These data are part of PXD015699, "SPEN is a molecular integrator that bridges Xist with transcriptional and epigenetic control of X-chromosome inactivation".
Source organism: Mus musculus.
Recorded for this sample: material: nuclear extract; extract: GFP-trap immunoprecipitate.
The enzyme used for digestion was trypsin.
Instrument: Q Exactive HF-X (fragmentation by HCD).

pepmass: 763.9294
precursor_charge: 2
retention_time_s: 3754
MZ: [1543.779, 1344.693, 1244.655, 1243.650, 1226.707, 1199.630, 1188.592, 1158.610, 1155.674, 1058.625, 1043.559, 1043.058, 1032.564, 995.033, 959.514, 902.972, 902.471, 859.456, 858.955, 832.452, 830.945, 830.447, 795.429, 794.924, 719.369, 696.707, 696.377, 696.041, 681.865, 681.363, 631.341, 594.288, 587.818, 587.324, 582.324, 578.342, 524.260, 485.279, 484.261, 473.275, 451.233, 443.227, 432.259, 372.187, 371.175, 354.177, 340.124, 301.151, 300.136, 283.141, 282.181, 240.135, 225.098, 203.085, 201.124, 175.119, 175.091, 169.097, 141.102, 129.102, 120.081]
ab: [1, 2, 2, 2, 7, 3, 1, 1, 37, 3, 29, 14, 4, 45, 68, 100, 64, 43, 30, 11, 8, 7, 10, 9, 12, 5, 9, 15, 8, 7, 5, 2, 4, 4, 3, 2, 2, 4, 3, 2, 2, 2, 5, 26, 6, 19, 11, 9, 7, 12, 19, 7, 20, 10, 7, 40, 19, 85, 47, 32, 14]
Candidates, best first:
* (+27.99)-SGKAPILIATDVASR | low, 50%
* S(+27.99)GKAPILIATDVASR | very low, 15%
Too few site-determining ions to place the modification firmly.
Annotated peaks, assuming the first: 175.119 (y1); 283.141 (b3-H2O); 301.151 (b3); 354.177 (b4-H2O); 372.187 (b4); 432.259 (y4); 451.233 (b5-H2O); 473.275 (y9^2); 578.342 (y11^2); 582.324 (b6); 719.369 (y7); 832.452 (y8); 1058.625 (y10); 1155.674 (y11); 1226.707 (y12)